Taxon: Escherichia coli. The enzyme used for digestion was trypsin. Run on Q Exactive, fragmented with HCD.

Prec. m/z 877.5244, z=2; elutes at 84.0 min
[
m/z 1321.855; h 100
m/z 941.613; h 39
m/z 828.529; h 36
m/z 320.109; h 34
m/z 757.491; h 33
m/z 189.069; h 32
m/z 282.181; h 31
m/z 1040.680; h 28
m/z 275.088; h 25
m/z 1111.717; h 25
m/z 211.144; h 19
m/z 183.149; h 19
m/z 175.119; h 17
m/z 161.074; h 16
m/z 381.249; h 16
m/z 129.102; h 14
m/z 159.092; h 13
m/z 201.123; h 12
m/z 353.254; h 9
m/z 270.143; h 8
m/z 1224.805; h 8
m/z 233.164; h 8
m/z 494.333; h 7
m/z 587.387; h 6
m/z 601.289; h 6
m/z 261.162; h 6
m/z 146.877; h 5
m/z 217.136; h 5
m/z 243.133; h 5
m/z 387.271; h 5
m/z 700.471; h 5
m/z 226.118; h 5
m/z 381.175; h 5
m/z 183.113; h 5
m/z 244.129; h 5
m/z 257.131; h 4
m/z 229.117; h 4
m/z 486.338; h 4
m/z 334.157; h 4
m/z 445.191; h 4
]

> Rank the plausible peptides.
#1 GMMLPLAVLAGLTVLVR [99%]

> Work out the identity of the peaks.
m/z 175.119: y1
m/z 387.271: y3
m/z 486.338: y4
m/z 587.387: y5
m/z 700.471: y6
m/z 757.491: y7
m/z 828.529: y8
m/z 941.613: y9
m/z 1040.680: y10
m/z 1111.717: y11
m/z 1224.805: y12
m/z 1321.855: y13
m/z 189.069: b2
m/z 320.109: b3
m/z 161.074: a2
m/z 183.113: internal TV-18
m/z 183.149: internal LP-28
m/z 201.123: internal TV
m/z 211.144: internal LP
m/z 282.181: internal PLA
m/z 381.249: internal PLAV
m/z 494.333: internal PLAVL

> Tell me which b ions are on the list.
b2 and b3.

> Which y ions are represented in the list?
y1, y3, y4, y5, y6, y7, y8, y9, y10, y11, y12 and y13.